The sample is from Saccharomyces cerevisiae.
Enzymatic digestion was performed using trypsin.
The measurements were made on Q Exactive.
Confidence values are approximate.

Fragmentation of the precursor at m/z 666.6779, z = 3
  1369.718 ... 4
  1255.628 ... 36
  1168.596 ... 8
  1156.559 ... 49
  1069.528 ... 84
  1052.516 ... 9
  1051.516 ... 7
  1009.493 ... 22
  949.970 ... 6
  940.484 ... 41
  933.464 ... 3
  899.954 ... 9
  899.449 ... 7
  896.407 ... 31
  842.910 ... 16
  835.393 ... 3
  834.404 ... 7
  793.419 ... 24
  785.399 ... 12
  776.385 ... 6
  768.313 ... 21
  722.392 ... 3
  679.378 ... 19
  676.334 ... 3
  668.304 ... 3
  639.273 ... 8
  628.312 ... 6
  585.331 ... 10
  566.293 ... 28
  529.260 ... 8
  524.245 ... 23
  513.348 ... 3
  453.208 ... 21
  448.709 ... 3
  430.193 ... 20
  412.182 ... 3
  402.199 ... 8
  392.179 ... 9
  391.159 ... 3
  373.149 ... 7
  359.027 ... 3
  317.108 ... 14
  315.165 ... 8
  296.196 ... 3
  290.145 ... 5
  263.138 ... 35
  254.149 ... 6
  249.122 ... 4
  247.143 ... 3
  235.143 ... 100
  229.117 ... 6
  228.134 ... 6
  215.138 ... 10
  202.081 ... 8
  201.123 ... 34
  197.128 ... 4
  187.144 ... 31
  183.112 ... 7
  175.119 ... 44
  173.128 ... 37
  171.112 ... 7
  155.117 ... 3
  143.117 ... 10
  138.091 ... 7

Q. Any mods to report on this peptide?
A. No, nothing to report.

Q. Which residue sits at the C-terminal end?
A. R, arginine.

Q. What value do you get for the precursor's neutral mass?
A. The value is 1997.012 Da, the product of (m/z − 1.00728) and 3.

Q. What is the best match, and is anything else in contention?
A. {"VTIDSNIVFIKEDSFDR": 0.99}

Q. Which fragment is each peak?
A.
173.13,a2
175.12,y1
183.11,b2-H2O
201.12,b2
290.15,y2
296.20,b3-H2O
315.17,SNI internal
317.11,DSN internal
430.19,IDSN internal
448.71,y7²⁺
524.25,y4
628.31,y10²⁺
639.27,y5
768.31,y6
776.39,y13-H2O²⁺
785.40,y13²⁺
834.40,y14-NH3²⁺
842.91,y14²⁺
896.41,y7
899.45,y15²⁺
899.95,y15²⁺ 13C
949.97,y16²⁺
1009.49,y8
1156.56,y9
1255.63,y10

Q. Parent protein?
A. Vacuolar transporter chaperone complex subunit 2 (VTC2, P43585), residues 419 to 435.

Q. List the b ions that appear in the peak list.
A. b2.

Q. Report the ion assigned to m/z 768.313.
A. m/z 768.313 is due to y6, that is, the last 6 residues (EDSFDR), charge 1+.

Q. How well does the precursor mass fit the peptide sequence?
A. Theory gives m/z 666.6775; the error is then +0.6 ppm.